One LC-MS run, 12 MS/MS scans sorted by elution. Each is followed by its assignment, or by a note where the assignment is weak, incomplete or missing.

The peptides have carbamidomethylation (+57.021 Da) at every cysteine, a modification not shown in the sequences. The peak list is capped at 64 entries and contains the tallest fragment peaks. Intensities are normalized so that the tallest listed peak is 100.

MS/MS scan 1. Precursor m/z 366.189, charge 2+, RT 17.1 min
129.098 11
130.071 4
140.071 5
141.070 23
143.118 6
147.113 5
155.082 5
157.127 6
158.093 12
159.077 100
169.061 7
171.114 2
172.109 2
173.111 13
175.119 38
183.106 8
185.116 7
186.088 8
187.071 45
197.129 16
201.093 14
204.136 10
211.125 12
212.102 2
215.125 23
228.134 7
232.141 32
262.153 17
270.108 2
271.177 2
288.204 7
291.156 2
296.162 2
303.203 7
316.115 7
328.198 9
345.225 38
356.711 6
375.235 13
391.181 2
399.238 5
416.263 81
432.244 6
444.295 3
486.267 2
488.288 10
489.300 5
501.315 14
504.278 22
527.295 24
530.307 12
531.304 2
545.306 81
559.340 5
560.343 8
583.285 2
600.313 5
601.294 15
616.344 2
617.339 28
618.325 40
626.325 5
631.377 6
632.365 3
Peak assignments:
ion	m/z
internal LG-CO	143.118
y1-NH3+	158.093
a2+	159.077
b2-H2O+	169.061
internal LG	171.114
y1+	175.119
b2+	187.071
y2+	232.141
b3+	316.115
y3-NH3+	328.198
y3+	345.225
y4-NH3+	399.238
y4+	416.263
y5-H2O+	527.295
y5+	545.306
y6+	616.344
Proposed peptide: DAEALGR
Estimated confidence: 0.99
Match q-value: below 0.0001
Organism: Brucella abortus

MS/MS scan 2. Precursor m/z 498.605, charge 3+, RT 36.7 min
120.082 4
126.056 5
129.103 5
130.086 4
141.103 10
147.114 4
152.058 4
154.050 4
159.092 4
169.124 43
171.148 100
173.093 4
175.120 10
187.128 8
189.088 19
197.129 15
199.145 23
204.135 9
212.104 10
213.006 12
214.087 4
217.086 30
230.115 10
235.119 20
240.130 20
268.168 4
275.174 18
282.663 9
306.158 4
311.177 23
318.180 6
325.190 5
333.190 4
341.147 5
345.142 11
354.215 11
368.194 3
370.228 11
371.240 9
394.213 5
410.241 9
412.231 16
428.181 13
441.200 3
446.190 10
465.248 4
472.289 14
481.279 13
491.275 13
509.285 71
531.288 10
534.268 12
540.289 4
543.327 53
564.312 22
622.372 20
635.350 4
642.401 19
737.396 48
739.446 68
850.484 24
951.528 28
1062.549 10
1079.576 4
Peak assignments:
ion	m/z
y1-H2O+	129.103
y1-NH3+	130.086
y1+	147.114
a2+	171.148
b2+	199.145
y2+	204.135
b3-H2O+	268.168
y3+	275.174
internal PHA	306.158
internal SEQ	345.142
y4+	412.231
internal SEQT	446.190
y5+	509.285
y10-H2O++	531.288
y6+	622.372
y7+	737.396
y8+	850.484
y9+	951.528
Proposed peptide: VVSEQTIDLPHAGK
Estimated confidence: 0.99
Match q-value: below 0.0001
Organism: Brucella abortus

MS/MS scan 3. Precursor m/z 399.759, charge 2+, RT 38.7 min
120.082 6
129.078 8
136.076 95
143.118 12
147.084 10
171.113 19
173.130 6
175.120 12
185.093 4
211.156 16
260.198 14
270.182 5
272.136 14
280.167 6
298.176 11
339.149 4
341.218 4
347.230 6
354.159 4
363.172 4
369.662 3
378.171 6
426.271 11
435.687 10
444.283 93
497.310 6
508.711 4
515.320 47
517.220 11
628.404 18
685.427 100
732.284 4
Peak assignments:
ion	m/z
a2+	143.118
b2+	171.113
y5-H2O++	270.182
internal TPV-H2O	280.167
internal TPV	298.176
y4-H2O+	426.271
y4+	444.283
y6+	628.404
Proposed peptide: GIALTPVK
Estimated confidence: 0.70
Not ruled out: GILATPVK (confidence 0.10)
The peaks leave doubt about the order of one residue pair.

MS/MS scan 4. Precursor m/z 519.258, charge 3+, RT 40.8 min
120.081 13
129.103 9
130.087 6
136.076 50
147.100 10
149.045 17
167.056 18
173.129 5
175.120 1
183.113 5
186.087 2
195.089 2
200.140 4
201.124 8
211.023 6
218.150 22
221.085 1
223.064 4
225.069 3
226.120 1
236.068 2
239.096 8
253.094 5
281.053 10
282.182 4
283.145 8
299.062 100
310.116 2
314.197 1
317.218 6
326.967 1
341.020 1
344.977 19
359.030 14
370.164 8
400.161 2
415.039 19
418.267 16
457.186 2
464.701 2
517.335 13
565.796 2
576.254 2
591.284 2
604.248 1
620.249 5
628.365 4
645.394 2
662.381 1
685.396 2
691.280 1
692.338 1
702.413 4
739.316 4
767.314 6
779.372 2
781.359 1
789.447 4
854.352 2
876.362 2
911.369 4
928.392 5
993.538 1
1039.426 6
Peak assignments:
ion	m/z
imm. F	120.081
y1-H2O+	129.103
y1-NH3+	130.087
imm. Y	136.076
y2-H2O+	200.140
y2-NH3+	201.124
y2+	218.150
a2+	283.145
internal DHG	310.116
y6-H2O++	314.197
y3+	317.218
internal FDH	400.161
y4+	418.267
internal FDHG	457.186
y5+	517.335
b5+	620.249
y6-NH3+	628.365
y6+	645.394
y7+	702.413
a6+	739.316
b6+	767.314
y8+	789.447
b7+	854.352
b8+	911.369
y10+	993.538
b9+	1039.426
Proposed peptide: YFDHGFSGQVTVAK
Estimated confidence: 0.99
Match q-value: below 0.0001
Organism: Brucella abortus

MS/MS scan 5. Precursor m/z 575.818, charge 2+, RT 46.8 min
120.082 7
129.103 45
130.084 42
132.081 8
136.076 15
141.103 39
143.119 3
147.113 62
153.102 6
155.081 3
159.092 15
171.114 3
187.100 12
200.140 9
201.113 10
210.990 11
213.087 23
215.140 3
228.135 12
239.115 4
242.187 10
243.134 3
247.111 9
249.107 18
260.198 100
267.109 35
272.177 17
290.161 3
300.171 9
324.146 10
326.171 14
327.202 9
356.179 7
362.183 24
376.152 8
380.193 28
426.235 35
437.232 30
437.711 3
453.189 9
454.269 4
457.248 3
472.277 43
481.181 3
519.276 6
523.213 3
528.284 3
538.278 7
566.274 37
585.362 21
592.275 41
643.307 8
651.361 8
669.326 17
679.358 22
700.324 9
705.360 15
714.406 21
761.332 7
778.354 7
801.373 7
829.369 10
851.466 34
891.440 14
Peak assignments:
ion	m/z
y1-H2O+	129.103
y1+	147.113
imm. W	159.092
internal PD	213.087
internal EL-CO	215.140
internal HE-CO	239.115
y2-H2O+	242.187
internal EL	243.134
y2+	260.198
internal HE	267.109
a2+	272.177
b2+	300.171
internal WH	324.146
internal LPD	326.171
internal HEL-H2O	362.183
internal HEL	380.193
y7++	426.235
b3+	437.232
internal WHE	453.189
y4-H2O+	454.269
y4+	472.277
y8++	519.276
a4+	538.278
b4+	566.274
y5+	585.362
a5+	651.361
b5+	679.358
y6+	714.406
y7+	851.466
b7+	891.440
Proposed peptide: LWHELPDIK
Estimated confidence: 0.99
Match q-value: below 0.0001
Organism: Brucella abortus

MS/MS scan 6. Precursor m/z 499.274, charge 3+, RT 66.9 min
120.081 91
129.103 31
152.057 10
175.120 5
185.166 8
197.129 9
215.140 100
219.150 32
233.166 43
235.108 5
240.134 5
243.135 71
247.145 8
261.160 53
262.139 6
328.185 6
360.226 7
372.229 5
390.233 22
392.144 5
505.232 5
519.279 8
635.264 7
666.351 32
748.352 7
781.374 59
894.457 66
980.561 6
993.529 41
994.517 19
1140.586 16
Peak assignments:
ion	m/z
imm. F	120.081
y1-H2O+	129.103
a2+	215.140
internal FV-CO	219.150
internal LF-CO	233.166
b2+	243.135
internal FV	247.145
internal LF	261.160
y2+	262.139
internal VID	328.185
internal LFV	360.226
y3-H2O+	372.229
y3+	390.233
internal DFE	392.144
internal IDFE	505.232
y4+	519.279
y5+	666.351
y6+	781.374
y7+	894.457
y8+	993.529
y9+	1140.586
Proposed peptide: LELFVIDFEKDK
Estimated confidence: 0.99
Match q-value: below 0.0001
Organism: Brucella abortus

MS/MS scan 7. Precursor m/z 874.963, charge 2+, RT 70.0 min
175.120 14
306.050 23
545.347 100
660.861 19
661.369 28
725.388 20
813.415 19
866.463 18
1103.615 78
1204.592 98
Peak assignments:
ion	m/z
y1+	175.120
y5+	545.347
y11++	660.861
y11++ M+1	661.369
y12++	725.388
b7+	813.415
p-NH3++	866.463
b10+	1204.592
Proposed peptide: IGEEIRDYLDILGSR
Estimated confidence: 0.90
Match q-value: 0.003
Organism: Brucella abortus

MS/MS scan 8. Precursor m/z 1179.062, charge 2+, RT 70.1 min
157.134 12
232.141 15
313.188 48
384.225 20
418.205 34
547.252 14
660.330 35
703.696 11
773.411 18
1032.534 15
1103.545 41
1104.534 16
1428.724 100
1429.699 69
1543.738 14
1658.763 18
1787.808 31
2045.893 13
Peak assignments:
ion	m/z
a2+	157.134
y2+	232.141
b3+	313.188
b4+	384.225
y4+	418.205
y5+	547.252
y6+	660.330
y7+	773.411
y9+	1032.534
y10+	1103.545
y13+	1428.724
y14+	1543.738
y15+	1658.763
y16+	1787.808
Proposed peptide: ALQAWEDDPEVACVILEGEGR
Estimated confidence: 0.99
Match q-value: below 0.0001
Organism: Brucella abortus

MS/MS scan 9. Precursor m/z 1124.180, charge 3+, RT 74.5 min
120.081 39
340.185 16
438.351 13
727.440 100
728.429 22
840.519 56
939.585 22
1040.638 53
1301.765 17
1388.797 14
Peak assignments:
ion	m/z
imm. F	120.081
y7+	727.440
y8+	840.519
y9+	939.585
y10+	1040.638
y12+	1301.765
y13+	1388.797
Proposed peptide: FSCDGGEVFHYMGCSTFSNFTVLPEIAVAK
Estimated confidence: 0.60

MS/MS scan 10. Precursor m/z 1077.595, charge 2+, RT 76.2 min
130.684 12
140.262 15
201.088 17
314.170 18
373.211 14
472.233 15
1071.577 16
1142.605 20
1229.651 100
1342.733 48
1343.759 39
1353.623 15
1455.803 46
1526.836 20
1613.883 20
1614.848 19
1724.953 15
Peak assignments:
ion	m/z
b2+	201.088
b3+	314.170
y10+	1071.577
y11+	1142.605
y12+	1229.651
y13+	1342.733
y14+	1455.803
y15+	1526.836
y16+	1613.883
Proposed peptide: EAIVQSALISANLAEEIGLGR
Estimated confidence: 0.90
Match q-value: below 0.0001
Organism: Brucella abortus

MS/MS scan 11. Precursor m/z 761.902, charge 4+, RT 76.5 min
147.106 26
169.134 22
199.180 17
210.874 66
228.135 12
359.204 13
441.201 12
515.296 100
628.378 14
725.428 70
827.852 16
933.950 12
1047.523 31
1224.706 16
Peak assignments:
ion	m/z
a2+	199.180
internal LN	228.135
y3+	359.204
internal PVED	441.201
y5+	515.296
y6+	628.378
y7+	725.428
Proposed peptide: ILPVEDMPFLEDGTHADIVLNPLGVPSR
Estimated confidence: 0.60

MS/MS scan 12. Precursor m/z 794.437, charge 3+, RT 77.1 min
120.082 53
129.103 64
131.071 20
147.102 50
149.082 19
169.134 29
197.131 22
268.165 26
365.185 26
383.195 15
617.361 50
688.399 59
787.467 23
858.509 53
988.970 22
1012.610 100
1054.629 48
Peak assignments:
ion	m/z
imm. F	120.082
y1-H2O+	129.103
a2+	197.131
a3+	268.165
b4-H2O+	365.185
b4+	383.195
y6+	617.361
y7+	688.399
y8+	787.467
y9+	858.509
y11+	1054.629
Proposed peptide: (pyro)-QIASMGGDIKPFVPVAVAAALNTK
Estimated confidence: 0.90
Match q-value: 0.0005
Organism: Brucella abortus

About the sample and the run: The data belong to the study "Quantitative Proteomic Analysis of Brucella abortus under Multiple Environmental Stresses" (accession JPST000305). Derived from Brucella abortus. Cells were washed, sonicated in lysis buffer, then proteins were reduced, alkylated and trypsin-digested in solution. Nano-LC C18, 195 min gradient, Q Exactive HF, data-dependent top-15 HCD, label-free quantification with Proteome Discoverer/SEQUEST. Digestion protease: trypsin.